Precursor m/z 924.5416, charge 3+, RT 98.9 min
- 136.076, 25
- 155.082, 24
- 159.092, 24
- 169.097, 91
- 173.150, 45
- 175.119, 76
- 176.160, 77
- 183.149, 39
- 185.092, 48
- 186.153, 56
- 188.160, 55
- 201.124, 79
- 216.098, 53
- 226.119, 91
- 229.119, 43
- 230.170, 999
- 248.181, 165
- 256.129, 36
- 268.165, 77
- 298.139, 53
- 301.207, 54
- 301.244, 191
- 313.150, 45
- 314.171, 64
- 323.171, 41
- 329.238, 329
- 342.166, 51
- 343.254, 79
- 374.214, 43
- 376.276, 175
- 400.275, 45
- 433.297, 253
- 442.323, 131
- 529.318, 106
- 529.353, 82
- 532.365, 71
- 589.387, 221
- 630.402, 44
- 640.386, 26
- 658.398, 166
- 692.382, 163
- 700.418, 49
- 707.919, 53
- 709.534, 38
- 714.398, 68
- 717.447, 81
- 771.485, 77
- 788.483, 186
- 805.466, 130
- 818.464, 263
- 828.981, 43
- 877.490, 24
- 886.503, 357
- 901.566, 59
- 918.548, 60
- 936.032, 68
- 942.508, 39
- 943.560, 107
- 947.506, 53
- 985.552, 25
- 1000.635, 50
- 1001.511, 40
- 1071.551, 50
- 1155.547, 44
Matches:
1) (+229.16)-VISELN(+0.98)GK(+229.16)NIEDVIAQGVGK(+229.16), probability 95%
PTMs: a TMT 6/10/11-plex tag on the N-terminus, deamidation on N6, a TMT 6/10/11-plex tag on K8 and a TMT 6/10/11-plex tag on K20
Molecular formula: C114[13C]12H214N27[15N]3O38
Intensity explained: 61%
Cleavages seen: 16 of 19
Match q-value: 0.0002
Order taken from the database: G7-N9, I10-E11
Explained peaks:
- 136.076, 25 (?)
- 155.082, 24 (?)
- 159.092, 24 (?)
- 169.097, 91 (?)
- 173.150, 45 (?)
- 175.119, 76 (?)
- 176.160, 77 (?)
- 183.149, 39 (?)
- 185.092, 48 (?)
- 186.153, 56 (?)
- 188.160, 55 (?)
- 201.124, 79 (int(IS))
- 216.098, 53 (?)
- 226.119, 91 (?)
- 229.119, 43 (int(LN(+0.98)))
- 230.170, 999 (whole tag)
- 248.181, 165 (?)
- 256.129, 36 (?)
- 268.165, 77 (?)
- 298.139, 53 (?)
- 301.207, 54 (?)
- 301.244, 191 (a1)
- 313.150, 45 (?)
- 314.171, 64 (?)
- 323.171, 41 (?)
- 329.238, 329 (b1)
- 342.166, 51 (?)
- 343.254, 79 (?)
- 374.214, 43 (?)
- 376.276, 175 (y1)
- 400.275, 45 (?)
- 433.297, 253 (y2)
- 442.323, 131 (b2)
- 529.318, 106 (?)
- 529.353, 82 (b3)
- 532.365, 71 (y3)
- 589.387, 221 (y4)
- 630.402, 44 (a4)
- 640.386, 26 (b4-H2O)
- 658.398, 166 (b4)
- 692.382, 163 (?)
- 700.418, 49 (y5-NH3)
- 707.919, 53 (b9++)
- 709.534, 38 (?)
- 714.398, 68 (?)
- 717.447, 81 (y5)
- 771.485, 77 (b5)
- 788.483, 186 (y6)
- 805.466, 130 (?)
- 818.464, 263 (?)
- 828.981, 43 (b11++)
- 877.490, 24 (b12-H2O++)
- 886.503, 357 (b6)
- 901.566, 59 (y7)
- 918.548, 60 (?)
- 936.032, 68 (b13++)
- 942.508, 39 (?)
- 943.560, 107 (y14++)
- 947.506, 53 (?)
- 985.552, 25 (?)
- 1000.635, 50 (y8)
- 1001.511, 40 (?)
- 1071.551, 50 (?)
- 1155.547, 44 (?)

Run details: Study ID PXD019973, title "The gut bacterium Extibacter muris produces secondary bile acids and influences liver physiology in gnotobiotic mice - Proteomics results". Species sampled: Mus musculus. Sample conditions: material: liver. The protein sample was treated with trypsin for digestion. Data acquired on Q Exactive HF.